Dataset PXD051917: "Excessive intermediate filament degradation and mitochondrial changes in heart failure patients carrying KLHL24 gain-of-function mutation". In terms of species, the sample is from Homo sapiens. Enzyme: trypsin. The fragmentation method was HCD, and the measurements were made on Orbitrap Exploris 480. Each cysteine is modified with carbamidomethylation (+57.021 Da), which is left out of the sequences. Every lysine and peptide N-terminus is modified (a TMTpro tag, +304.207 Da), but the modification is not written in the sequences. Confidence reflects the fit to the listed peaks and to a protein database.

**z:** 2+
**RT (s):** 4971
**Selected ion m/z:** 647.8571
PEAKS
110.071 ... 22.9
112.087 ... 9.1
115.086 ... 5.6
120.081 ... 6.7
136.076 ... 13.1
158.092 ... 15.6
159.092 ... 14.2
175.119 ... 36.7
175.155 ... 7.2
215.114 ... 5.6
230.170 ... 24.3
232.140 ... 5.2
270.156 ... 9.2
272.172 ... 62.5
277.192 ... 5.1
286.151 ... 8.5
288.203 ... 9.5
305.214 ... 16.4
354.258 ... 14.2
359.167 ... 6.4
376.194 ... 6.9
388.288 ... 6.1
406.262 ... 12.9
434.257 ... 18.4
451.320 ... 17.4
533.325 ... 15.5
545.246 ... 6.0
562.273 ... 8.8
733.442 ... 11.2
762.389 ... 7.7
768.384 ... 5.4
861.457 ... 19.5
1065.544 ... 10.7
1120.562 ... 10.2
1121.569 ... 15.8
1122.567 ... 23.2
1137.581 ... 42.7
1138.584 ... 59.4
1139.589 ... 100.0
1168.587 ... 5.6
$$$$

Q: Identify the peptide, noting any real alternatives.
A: EVISWGSGR (very high)

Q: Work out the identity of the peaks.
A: 175.119 (y(1)) | 232.140 (y(2)) | 376.194 (y(4)) | 562.273 (y(5)) | 762.389 (y(7)) | 861.457 (y(8)) | 434.257 (b(1)) | 533.325 (b(2)) | 733.442 (b(4)) | 158.092 (y(1)-17) | 215.114 (y(2)-17) | 359.167 (y(4)-17) | 545.246 (y(5)-17) | 406.262 (a(1)) | 112.087 (immonium R-17) | 159.092 (immonium W) | 305.214 (whole tag)

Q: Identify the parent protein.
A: Ataxin-2 (ATXN2, Q99700), residues 502 to 510.

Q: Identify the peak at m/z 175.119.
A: m/z 175.119 is identified as y(1), representing the last residue (R), charge 1+.